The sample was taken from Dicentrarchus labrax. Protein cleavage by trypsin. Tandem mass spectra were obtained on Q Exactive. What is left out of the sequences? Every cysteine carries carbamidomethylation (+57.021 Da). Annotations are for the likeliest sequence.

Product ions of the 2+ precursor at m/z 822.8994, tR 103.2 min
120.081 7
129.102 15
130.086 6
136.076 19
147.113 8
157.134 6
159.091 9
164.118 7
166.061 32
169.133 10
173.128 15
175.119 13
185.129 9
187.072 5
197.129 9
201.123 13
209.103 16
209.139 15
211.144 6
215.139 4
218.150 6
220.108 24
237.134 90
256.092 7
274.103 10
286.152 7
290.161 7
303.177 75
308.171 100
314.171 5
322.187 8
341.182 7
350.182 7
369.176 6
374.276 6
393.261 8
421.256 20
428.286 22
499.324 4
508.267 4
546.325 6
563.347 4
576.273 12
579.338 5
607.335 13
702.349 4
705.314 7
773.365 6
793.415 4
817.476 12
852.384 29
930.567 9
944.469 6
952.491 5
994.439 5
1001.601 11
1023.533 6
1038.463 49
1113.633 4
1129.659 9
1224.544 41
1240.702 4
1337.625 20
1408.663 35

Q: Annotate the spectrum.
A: 308.171 is b(3), 237.134 is b(2), 303.177 is y(2), 1038.463 is y(8), 1224.544 is y(9), 1408.663 is y(11), 852.384 is y(7), 1337.625 is y(10), 421.256 is b(4), 209.103 is internal-HA, 209.139 is a(2), 175.119 is y(1), 607.335 is b(5), 576.273 is y(5), 274.103 is internal-SAD, 185.129 is internal-AL, 159.091 is Imm-W, 393.261 is a(4), 322.187 is internal-HAL, 705.314 is y(6), 120.081 is Imm-F, 290.161 is b(3)-H2O, 286.152 is y(2)-NH3, 256.092 is internal-SAD-H2O, 157.134 is internal-AL-CO, 773.365 is y(12)^2, 187.072 is internal-AD, 579.338 is a(5), 508.267 is internal-HALW, 793.415 is b(6)

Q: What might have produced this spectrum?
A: VHALWWFESADQR (99%)